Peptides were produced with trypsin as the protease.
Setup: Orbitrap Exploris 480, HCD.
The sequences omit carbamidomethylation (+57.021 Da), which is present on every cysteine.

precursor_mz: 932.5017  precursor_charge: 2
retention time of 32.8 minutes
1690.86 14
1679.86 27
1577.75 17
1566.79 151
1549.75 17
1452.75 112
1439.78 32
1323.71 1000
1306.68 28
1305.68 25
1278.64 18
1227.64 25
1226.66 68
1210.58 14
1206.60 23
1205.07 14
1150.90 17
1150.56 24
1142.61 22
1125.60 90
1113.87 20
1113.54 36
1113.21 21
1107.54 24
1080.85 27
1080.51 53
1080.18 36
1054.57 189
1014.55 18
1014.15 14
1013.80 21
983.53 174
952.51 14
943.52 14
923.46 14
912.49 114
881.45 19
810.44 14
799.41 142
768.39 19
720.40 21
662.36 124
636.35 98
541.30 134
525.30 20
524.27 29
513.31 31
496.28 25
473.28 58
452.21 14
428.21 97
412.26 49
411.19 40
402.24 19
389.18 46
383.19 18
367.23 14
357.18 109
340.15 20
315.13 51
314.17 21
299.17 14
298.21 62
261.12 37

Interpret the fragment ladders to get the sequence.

For the precursor at m/z 932.5017 in charge state 2+, the neutral mass is 1862.989 Da.

The y series is read from the C-terminus and starts from water plus a proton (19.018):
y? 402.24: +383.22 = a gap that this step does not resolve
y? 473.28: +71.04 = A
y? 636.35: +163.07 = Y
y? 799.41: +163.06 = Y
y? 912.49: +113.08 = L/I
y? 983.53: +71.04 = A
y? 1054.57: +71.04 = A
y? 1125.60: +71.03 = A
y? 1226.66: +101.06 = T
y? 1323.71: +97.05 = P
y? 1452.75: +129.04 = E
y? 1566.79: +114.04 = N
y? 1679.86: +113.07 = L/I
MH+ minus the last y ion: 184.14 = a gap consistent with A + L/I

b series, N-terminal end first, starting from the mass of a proton (1.007):
b? 298.21: +297.20 = a gap that this step does not resolve
b? 541.30: +243.09 = a gap consistent with D + Q, or E + N, or G + W
b? 810.44: +269.14 = a gap that this step does not resolve
b? 952.51: +142.07 = a gap consistent with A + A

Partial sequence: [184.14 Da]LNEPTAAALYYA[383.22 Da]. L stands for leucine or isoleucine, which have the same mass.

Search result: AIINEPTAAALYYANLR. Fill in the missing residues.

- AI: calculated 184.121, observed 184.14
- NLR: calculated 383.228, observed 383.22
Peptide mass: 1862.989 Da (calculated).

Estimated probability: 99%
Peak identities: [(298.21, "b3"), (299.17, "internal-ANL"), (357.18, "internal-INE"), (402.24, "y3"), (473.28, "y4"), (524.27, "b5-NH3"), (541.30, "b5"), (636.35, "y5"), (662.36, "y12(2+)"), (799.41, "y6"), (810.44, "b8"), (912.49, "y7"), (952.51, "b10"), (983.53, "y8"), (1054.57, "y9"), (1125.60, "y10"), (1226.66, "y11"), (1305.68, "y12-H2O"), (1306.68, "y12-NH3"), (1323.71, "y12"), (1452.75, "y13"), (1549.75, "y14-NH3"), (1566.79, "y14"), (1679.86, "y15")]